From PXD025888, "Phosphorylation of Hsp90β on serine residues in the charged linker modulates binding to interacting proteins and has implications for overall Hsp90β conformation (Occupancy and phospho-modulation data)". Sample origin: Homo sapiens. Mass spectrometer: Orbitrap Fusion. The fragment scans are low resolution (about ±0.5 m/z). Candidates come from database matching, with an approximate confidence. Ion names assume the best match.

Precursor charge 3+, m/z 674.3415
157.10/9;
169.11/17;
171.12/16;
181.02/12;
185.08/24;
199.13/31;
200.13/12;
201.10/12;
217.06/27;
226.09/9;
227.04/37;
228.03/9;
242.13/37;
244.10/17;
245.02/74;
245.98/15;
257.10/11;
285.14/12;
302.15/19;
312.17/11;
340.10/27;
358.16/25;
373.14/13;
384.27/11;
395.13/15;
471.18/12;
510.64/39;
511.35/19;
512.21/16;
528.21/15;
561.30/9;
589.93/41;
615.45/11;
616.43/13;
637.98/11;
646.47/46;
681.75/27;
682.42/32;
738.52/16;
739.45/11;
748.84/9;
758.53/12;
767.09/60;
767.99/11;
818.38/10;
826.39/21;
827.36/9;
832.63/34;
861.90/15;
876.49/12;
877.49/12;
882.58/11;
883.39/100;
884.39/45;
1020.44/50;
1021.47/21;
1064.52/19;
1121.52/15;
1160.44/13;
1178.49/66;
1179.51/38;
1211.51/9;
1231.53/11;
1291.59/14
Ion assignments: 185.08: y1 | 217.06: a2 | 227.04: b2-H2O | 245.02: b2 | 340.10: b3-H2O | 358.16: b3 | 384.27: y3 | 471.18: b4-H2O | 510.64: y9^2 | 512.21: y4 | 528.21: b5-H2O | 561.30: y10^2 | 589.93: y11^2 | 646.47: y12^2 | 681.75: y13^2 | 738.52: y14^2 | 767.09: y15^2 | 826.39: y7 | 827.36: y7 isotope | 832.63: y16^2 | 883.39: y8 | 884.39: y8 isotope | 1020.44: y9 | 1021.47: y9 isotope | 1121.52: y10 | 1178.49: y11 | 1179.51: y11 isotope | 1291.59: y12
Suggested sequence: EDLMGLAIGTHGSNIQQAR(+10)
Probability correct: 99%
Modified residues: a heavy SILAC label on R19
Elemental formula: C77[13C]6H139N23[15N]4O29S
Precursor error: -0.4 ppm
Share of listed intensity explained: 64%
From protein: RNA-binding protein FXR1 (FXR1, P51114)
Location: 227-245
Neutral mass: 2020.003 Da